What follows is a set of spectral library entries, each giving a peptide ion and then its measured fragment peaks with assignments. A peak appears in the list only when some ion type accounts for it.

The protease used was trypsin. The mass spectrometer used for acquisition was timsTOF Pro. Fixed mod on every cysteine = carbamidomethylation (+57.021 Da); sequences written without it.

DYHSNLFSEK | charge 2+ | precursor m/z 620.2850
251.100:6.5 [a2+]
258.143:9.3 [y2-H2O+]
276.152:3.9 [y2+]
301.127:3.1 [int. YH]
315.165:5.8 [int. SNL]
339.138:11.6 [int. HSN]
363.185:23.4 [y3+]
398.144:13.7 [b3-H2O+]
416.154:42.7 [b3+]
452.220:11.3 [int. HSNL]
503.187:17.2 [b4+]
510.254:23.1 [y4+]
553.768:3.5 [y9-H2O++]
599.217:18.2 [b5-H2O+]
600.201:3.1 [b5-NH3+]
617.231:30.7 [b5+]
623.336:10.7 [y5+]
702.318:17.3 [a6+]
712.304:7.3 [b6-H2O+]
730.312:47.4 [b6+]
737.379:21.7 [y6+]
806.398:9.8 [y7-H2O+]
824.412:93.8 [y7+]
849.382:9.6 [a7+]
859.375:4.2 [b7-H2O+]
877.380:12.2 [b7+]
943.459:30.2 [y8-H2O+]
946.401:14.4 [b8-H2O+]
961.471:100.0 [y8+]
964.414:8.2 [b8+]
1093.457:5.4 [b9+]
1106.523:8.1 [y9-H2O+]
1124.532:12.4 [y9+]
1239.557:70.7 [prec+]
Assignment confidence: near certain